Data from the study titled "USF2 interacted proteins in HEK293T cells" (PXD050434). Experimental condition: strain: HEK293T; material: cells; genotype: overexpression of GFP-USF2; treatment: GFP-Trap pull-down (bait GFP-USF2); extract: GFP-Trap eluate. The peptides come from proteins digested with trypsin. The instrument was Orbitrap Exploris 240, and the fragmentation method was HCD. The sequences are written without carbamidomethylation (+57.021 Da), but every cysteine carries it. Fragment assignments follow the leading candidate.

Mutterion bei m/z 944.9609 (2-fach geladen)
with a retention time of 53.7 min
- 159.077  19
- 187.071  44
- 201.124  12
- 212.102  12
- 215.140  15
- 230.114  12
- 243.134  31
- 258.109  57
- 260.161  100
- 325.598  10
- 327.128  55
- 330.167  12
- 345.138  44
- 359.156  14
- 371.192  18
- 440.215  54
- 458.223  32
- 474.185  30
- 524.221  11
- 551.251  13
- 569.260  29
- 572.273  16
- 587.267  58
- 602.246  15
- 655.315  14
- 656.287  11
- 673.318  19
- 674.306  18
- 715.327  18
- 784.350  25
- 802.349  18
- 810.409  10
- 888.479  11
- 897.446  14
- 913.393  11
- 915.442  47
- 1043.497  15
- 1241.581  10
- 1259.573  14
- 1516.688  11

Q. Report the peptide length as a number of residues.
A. Residue count: 17.

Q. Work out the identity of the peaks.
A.
mz,ion
159.077,a2
187.071,b2
201.124,internal-SL
230.114,a3
243.134,y2-NH3
258.109,b3
260.161,y2
327.128,b4-H2O
330.167,internal-SLE
345.138,b4
359.156,internal-TQE
371.192,internal-QEL
440.215,b5-H2O
458.223,b5
474.185,internal-DTQE
569.260,b6-H2O
587.267,b6
656.287,b7-H2O
674.306,b7
784.350,b8-H2O
802.349,b8
897.446,b9-H2O
915.442,b9
1043.497,b10
1241.581,b12-H2O
1259.573,b12
1516.688,b14

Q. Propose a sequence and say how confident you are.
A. DAASLESQLQDTQELLQ (prob. 0.99)

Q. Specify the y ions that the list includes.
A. y2.